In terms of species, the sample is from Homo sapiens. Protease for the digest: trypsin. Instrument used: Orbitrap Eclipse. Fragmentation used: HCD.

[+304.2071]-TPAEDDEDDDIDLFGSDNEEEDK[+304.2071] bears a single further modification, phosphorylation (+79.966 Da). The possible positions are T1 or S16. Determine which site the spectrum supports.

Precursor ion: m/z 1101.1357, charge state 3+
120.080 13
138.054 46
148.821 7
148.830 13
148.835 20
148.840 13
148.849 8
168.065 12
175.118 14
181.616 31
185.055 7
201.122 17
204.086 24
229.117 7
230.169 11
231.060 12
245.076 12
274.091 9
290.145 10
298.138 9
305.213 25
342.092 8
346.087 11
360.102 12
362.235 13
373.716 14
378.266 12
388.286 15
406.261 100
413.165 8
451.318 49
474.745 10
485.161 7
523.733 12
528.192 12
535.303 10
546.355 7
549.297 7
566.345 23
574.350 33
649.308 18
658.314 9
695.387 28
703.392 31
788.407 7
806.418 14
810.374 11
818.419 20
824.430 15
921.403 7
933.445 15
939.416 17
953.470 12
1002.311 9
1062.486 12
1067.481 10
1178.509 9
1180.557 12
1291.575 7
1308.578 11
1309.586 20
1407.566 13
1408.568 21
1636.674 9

Site assignment: S16 ([+304.2071]-TPAEDDEDDDIDLFGS[+79.9663]DNEEEDK[+304.2071]). A modification at S16 accounts for b1 at 406.261, b3 at 574.350 and b4 at 703.392, whereas one at T1 does not.

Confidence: near certain
Explained peaks:
120.080 F immonium
201.122 internal-DI-CO
229.117 internal-DI
231.060 internal-DD
245.076 internal-ED
298.138 internal-PAE
305.213 tag ion
342.092 internal-EDD-H2O
346.087 internal-DDD
360.102 internal-EDD
378.266 a1
406.261 b1
413.165 internal-PAED
451.318 y1
528.192 internal-PAEDD
546.355 a3
566.345 y2
574.350 b3
695.387 y3
703.392 b4
806.418 y4-H2O
818.419 b5
824.430 y4
933.445 b6
953.470 y5
1062.486 b7
1308.578 y9-H3PO4
1407.566 b10
1408.568 b10 M+1